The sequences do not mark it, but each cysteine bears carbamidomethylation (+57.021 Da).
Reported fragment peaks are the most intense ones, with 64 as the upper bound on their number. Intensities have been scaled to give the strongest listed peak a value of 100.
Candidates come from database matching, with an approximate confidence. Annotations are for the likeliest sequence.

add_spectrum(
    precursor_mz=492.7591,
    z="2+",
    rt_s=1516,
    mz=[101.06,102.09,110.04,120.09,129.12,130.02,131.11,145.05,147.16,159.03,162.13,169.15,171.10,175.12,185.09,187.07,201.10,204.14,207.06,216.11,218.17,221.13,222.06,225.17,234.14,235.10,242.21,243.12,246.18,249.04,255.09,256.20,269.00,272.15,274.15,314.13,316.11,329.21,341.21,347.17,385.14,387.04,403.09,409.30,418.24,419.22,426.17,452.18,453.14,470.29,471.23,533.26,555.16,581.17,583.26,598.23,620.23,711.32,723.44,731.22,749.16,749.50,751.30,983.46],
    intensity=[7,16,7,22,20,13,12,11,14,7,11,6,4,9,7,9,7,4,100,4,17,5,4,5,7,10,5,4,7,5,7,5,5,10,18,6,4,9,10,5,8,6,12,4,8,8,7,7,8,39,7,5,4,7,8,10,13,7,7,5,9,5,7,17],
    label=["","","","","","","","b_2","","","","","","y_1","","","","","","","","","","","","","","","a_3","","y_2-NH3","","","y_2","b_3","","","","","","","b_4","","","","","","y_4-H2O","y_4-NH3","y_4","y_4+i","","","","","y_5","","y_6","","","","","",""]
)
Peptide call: SGELQPTPR
Estimated probability: 99%
Formula: C41H69N13O15 | Calculated monoisotopic mass: 983.5036 Da | Mass error: +0.0 ppm | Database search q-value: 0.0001 | Organism: Escherichia coli

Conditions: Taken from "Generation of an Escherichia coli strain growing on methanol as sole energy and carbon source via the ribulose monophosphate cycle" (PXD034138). The sample is from Escherichia coli. The study compares the proteome of an ancestral methanol-dependent Escherichia coli strain (BW25113 ΔfrmA ΔtpiA expressing mdh, hps and phi) grown on methanol plus pyruvate with that of an evolved synthetic methylotroph grown on methanol alone. Five biological replicate cultures per strain were harvested at mid-exponential phase and analysed by label-free proteomics. Experimental condition: material: cells. The sample was digested using trypsin. Acquired on Orbitrap Fusion Lumos. Low-resolution MS/MS; allow 0.5 m/z on fragment masses.